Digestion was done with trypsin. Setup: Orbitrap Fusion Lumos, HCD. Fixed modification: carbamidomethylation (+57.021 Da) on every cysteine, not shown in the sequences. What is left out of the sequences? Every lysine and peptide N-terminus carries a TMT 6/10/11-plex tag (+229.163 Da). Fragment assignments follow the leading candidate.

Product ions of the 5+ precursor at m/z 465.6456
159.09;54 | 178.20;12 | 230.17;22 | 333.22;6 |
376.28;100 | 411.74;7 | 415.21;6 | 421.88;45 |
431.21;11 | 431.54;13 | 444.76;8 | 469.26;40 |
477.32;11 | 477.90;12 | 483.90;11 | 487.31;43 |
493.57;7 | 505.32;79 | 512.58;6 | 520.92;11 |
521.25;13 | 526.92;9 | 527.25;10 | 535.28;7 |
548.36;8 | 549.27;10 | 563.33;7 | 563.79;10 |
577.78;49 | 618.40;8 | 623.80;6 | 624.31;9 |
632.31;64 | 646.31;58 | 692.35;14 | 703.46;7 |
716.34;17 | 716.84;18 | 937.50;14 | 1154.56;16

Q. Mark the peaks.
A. y1 at 376.28; y2 at 505.32; b9^2 at 646.31; imm W at 159.09; b8^2 at 577.78; y2-H2O at 487.31; b6^2 at 469.26; cleaved tag at 230.17; b8 at 1154.56; b6 at 937.50; b9^3 iso1 at 431.54; b9^3 at 431.21; b7^2 at 549.27; b11^3 iso1 at 527.25; b11^3 at 526.92; y3 at 618.40; b5^2 at 411.74; b3-NH3 at 563.33

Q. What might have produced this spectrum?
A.
#1 RGHIEDCGHWTQIEK 99%

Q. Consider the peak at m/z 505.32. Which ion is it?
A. m/z: 505.32 | Ion: y2 | Description: the last 2 residues (EK), charge 1+

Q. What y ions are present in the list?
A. y1, y2 and y3.